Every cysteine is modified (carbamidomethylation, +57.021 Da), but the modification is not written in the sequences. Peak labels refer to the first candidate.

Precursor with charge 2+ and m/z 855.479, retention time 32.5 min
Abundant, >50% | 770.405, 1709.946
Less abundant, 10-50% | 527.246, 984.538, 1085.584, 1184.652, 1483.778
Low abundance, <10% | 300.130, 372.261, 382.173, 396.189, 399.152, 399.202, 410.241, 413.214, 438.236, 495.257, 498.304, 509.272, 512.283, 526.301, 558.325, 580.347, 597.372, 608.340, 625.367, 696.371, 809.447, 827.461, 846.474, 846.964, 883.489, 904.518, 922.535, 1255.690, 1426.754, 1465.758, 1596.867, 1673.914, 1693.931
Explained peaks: 1709.946 parent, 770.405 y7, 1085.584 y10, 1483.778 y15, 1184.652 y11, 984.538 y9, 527.246 internal PDADK, 883.489 y8, 625.367 b7, 558.325 y5, 1255.690 y12, 608.340 b7-NH3, 526.301 b6, 1426.754 y14, 809.447 b9-H2O, 922.535 b10-H2O, 827.461 b9, 509.272 b6-NH3, 1596.867 y16, 372.261 y3, 597.372 a7, 846.964 parent-NH3²⁺, 438.236 b5-NH3, 1465.758 y15-H2O, 399.152 internal PDAD, 300.130 internal GGNA, 846.474 parent-H2O²⁺, 498.304 a6
Putative IDs: {"LIGGNAVTTIPDADKPK": 0.99}
Modifications: none | Matched intensity: 90% | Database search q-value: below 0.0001 | Protein: Teneurin-like YD-shell domain-containing protein (D1632_10710, A0A3M7LBY0) | Precursor neutral mass: 1708.943 Da

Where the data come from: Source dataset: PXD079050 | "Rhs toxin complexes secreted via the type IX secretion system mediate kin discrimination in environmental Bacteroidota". Sample organism: Chryseobacterium nematophagum. Recorded for this sample: material: culture supernatant (secreted proteins); genotype: wild type; time: overnight culture; extract: TCA precipitation. Proteins were subjected to digestion with trypsin. The experiment used timsTOF HT as its mass spectrometer.